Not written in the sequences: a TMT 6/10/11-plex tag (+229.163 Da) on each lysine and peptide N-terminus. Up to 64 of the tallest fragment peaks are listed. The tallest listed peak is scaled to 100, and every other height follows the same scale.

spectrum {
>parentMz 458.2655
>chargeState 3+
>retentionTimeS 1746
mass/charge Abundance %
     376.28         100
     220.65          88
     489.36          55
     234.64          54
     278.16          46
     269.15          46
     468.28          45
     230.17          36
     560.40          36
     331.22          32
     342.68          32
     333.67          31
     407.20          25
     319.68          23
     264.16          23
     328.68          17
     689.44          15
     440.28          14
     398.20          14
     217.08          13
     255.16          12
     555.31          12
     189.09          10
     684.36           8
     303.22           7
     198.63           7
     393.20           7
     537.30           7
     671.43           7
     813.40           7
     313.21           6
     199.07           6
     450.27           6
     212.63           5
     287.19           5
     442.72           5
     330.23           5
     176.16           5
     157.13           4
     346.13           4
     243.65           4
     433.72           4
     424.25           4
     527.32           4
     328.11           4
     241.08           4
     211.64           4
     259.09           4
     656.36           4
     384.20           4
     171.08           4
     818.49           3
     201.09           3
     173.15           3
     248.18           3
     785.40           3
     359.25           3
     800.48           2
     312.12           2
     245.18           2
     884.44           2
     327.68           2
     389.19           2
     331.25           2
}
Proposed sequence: THSEEALK
Estimated confidence: 99%
Modified residues: only the fixed ones
Chemical formula: C54[13C]8H103N13[15N]2O19
Theoretical neutral mass: 1371.7764 Da
Intensity explained: 75%
Bond coverage: 7 of 7
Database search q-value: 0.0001
Residues whose order the peaks leave open: none
Identified fragments: 189.09 = internal-SE-CO; 199.07 = internal-SE-H2O; 201.09 = internal-EA; 217.08 = internal-SE; 230.17 = whole tag; 234.64 = b2(2+); 241.08 = internal-EE-H2O; 245.18 = y2(2+); 259.09 = internal-EE; 269.15 = b3-H2O(2+); 278.16 = b3(2+); 303.22 = a1; 328.11 = internal-SEE-H2O; 331.22 = b1; 333.67 = b4-H2O(2+); 342.68 = b4(2+); 346.13 = internal-SEE; 359.25 = y1-NH3; 376.28 = y1; 398.20 = b5-H2O(2+); 407.20 = b5(2+); 433.72 = b6-H2O(2+); 440.28 = a2; 442.72 = b6(2+); 450.27 = b2-H2O; 468.28 = b2; 489.36 = y2; 527.32 = a3; 537.30 = b3-H2O; 555.31 = b3; 560.40 = y3; 656.36 = a4; 671.43 = y4-H2O; 684.36 = b4; 689.44 = y4; 785.40 = a5; 800.48 = y5-H2O; 813.40 = b5; 818.49 = y5; 884.44 = b6

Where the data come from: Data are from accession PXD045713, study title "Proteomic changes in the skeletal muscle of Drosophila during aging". The biological source of the sample is Drosophila melanogaster. Sample conditions: run type: fraction series; strain: w1118; material: thorax (skeletal muscle), male; mixed conditions: age 1 week and 8 weeks; fraction: 6. Peptides were generated by digestion with trypsin. Fragmentation was carried out by HCD, with Orbitrap Fusion as the instrument.